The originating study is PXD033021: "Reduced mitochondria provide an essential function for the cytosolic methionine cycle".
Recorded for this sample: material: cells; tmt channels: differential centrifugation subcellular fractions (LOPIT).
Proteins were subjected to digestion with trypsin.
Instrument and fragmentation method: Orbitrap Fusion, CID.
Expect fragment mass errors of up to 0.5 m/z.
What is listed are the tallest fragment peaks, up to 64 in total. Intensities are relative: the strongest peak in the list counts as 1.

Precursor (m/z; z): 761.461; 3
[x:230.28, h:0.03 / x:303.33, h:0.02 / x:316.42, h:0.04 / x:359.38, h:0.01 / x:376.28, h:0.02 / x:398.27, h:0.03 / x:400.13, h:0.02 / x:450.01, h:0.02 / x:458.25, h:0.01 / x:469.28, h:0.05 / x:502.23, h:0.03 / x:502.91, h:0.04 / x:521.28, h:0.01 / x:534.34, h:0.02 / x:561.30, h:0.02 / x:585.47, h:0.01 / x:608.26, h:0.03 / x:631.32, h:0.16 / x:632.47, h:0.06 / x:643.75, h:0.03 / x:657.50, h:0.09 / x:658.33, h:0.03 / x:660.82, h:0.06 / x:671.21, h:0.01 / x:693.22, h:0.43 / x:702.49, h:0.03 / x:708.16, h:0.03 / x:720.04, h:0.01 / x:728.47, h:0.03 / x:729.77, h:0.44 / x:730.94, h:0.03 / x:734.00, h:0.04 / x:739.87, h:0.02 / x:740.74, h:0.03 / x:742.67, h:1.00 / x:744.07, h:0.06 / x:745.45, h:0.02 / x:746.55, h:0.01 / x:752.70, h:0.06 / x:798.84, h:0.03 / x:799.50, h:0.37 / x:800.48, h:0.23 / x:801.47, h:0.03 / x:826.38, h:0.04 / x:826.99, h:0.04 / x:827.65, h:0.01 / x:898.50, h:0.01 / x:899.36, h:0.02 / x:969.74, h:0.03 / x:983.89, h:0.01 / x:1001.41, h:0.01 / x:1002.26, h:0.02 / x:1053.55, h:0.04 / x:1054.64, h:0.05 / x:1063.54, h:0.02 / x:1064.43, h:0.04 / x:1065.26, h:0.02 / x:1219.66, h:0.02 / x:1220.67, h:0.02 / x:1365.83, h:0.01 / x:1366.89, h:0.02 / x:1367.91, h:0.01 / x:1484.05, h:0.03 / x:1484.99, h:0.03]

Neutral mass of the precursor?
The neutral mass is 2281.361 Da, from (m/z − 1.00728) × 3.

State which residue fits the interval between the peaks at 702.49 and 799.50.
The peaks are 97.01 apart, matching proline (P) with residue mass 97.05.

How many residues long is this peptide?
The peptide is 16 residues long.

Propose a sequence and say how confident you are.
[TMT6plex]-SSLK[TMT6plex]EPNVAVPAPGTK[TMT6plex] [99%]

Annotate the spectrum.
316.42: y4++, 502.23: b5++, 631.32: y4, 632.47: y4 isotope, 657.50: b8++, 693.22: b9++, 702.49: y5, 742.67: b10++, 799.50: y6, 800.48: y6 isotope, 826.38: b12++, 969.74: y8, 1366.89: b9-H2O, 1367.91: b9-H2O isotope, 1484.05: b10, 1484.99: b10 isotope

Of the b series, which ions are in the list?
b5, b8, b9, b10 and b12.